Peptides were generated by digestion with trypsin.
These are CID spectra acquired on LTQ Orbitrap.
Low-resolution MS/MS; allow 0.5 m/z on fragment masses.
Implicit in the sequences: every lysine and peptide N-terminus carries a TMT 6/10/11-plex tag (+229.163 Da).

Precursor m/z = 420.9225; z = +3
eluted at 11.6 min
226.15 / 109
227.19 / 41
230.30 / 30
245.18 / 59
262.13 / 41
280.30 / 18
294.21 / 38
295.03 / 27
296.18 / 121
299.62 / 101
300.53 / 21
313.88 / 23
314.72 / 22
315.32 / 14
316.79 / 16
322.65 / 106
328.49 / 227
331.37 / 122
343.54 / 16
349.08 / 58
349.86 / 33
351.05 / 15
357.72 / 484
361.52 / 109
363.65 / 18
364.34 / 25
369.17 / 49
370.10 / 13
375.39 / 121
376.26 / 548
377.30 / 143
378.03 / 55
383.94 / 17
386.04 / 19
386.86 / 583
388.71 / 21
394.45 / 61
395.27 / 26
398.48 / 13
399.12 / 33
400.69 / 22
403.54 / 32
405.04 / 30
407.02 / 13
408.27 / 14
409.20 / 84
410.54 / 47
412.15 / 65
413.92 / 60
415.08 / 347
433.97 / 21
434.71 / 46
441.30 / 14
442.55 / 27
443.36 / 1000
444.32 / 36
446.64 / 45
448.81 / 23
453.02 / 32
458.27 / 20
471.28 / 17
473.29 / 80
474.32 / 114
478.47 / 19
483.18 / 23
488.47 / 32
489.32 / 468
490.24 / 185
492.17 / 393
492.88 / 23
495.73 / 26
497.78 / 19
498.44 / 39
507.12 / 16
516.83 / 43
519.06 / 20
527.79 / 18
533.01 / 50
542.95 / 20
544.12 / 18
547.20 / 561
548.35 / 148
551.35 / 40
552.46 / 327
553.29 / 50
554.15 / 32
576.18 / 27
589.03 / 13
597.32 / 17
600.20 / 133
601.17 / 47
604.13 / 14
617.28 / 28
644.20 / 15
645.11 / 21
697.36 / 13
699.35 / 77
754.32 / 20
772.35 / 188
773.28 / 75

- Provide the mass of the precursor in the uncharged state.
  1259.746 Da, calculated as (m/z − 1.00728) × 3.

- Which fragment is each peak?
  322.65 -> b4^2+, 357.72 -> y4^2+, 376.26 -> y1, 377.30 -> y1 13C, 386.86 -> b5^2+, 415.08 -> prec-H2O^3+, 443.36 -> b6^2+, 489.32 -> y2, 490.24 -> y2 13C, 547.20 -> b3, 548.35 -> b3 13C, 772.35 -> b5, 773.28 -> b5 13C

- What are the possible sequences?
  TSEPQLK
Reliability: 95%
Competing matches: -

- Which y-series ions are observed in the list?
  y1, y2 and y4.

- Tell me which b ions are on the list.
  b3, b4, b5 and b6.